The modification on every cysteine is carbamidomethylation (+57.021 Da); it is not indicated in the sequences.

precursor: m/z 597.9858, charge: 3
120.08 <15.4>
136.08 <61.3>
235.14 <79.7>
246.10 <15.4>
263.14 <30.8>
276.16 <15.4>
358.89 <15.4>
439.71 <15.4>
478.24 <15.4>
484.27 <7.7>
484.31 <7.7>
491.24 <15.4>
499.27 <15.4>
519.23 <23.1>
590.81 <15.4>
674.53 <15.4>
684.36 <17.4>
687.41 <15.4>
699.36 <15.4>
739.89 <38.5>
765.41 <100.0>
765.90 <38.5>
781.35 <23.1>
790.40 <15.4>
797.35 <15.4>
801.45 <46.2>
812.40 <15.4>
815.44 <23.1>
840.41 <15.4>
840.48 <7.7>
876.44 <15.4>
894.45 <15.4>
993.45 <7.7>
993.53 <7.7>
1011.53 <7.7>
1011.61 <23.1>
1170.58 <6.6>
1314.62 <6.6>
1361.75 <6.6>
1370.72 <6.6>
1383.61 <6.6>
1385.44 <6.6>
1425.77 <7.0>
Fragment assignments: 687.41 -> y6, 801.45 -> y7 +N, 765.41 -> y13^2, 263.14 -> b2 +YV, 439.71 -> b7^2, 235.14 -> a2, 120.08 -> immonium F, 136.08 -> immonium Y
Candidate: YVYAHFPINVNVVEK
Probability correct: 90%
Could also be: -
PTMs: none
Chemical formula: C86H126N20O22
Share of listed intensity explained: 42%
Backbone bonds with an ion: 4 of 14
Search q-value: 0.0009

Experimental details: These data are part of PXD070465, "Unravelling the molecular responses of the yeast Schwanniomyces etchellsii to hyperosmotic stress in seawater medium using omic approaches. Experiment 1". Experimental condition: organism: Schwanniomyces etchellsii; strain: CECT 11406; material: yeast cells. Proteins were cut into peptides with trypsin. The data come from TripleTOF 6600+.